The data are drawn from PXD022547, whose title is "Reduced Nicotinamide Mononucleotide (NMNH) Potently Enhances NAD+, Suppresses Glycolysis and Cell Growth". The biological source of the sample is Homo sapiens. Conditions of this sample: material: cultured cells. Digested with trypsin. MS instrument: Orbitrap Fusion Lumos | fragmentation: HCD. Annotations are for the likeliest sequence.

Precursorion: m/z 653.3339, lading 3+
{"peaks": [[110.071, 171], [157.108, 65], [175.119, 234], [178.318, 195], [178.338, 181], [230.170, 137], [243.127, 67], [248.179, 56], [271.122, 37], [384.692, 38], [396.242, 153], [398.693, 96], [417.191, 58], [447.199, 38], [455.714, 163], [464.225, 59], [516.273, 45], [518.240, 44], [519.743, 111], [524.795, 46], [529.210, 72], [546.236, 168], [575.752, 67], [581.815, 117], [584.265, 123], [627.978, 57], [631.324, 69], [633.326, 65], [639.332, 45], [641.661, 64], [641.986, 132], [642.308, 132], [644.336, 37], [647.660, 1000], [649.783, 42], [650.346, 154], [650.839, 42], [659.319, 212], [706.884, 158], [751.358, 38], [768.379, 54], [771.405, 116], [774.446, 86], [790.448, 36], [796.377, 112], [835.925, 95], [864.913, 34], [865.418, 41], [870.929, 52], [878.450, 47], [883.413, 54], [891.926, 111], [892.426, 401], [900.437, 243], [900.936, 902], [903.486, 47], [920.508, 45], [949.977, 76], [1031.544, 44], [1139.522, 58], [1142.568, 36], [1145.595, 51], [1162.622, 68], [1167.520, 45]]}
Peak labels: precursor-NH3^3+ at 647.66; y_1 at 175.12; b_5 at 659.32; immonium H at 110.07; b_4 at 546.24; b_7^2+ at 455.71; y_9^2+ at 706.88; y_8^2+ at 650.35; y_4^2+ at 396.24; tag ion at 230.17; b_9^2+ at 584.27; y_7^2+ at 581.82; y_10^2+ at 771.41; b_6 at 796.38; b_8^2+ at 519.74; b_6^2+ at 398.69; y_11^2+ at 835.93; y_4-NH3 at 774.45; b_4-NH3 at 529.21; a_5 at 631.32; y_7 at 1162.62; b_9-NH3^2+ at 575.75; y_1-H2O at 157.11; b_3 at 417.19; a_9 at 1139.52; a_6 at 768.38; y_7-NH3 at 1145.60; y_5-NH3 at 903.49; y_6^2+ at 524.80; y_5 at 920.51; b_9 at 1167.52; y_6-NH3^2+ at 516.27; y_6-NH3 at 1031.54; a_4 at 518.24; b_10^2+ at 649.78; b_7-NH3^2+ at 447.20; b_2-NH3 at 271.12
Leading candidate: RMEELHNQEMQK[+229.1629]R
ID confidence: 99%
Mods: a TMT 6/10/11-plex tag on K12; Molecular formula: C77[13C]4H137N26[15N]O25S2; Calculated monoisotopic mass: 1956.9825 Da; Mass error: -1.3 ppm; Intensity explained: 58%; Cleavages seen: 10 of 12; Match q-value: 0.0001; Protein: Splicing factor, proline- and glutamine-rich (SFPQ, P23246); Taxon: Homo sapiens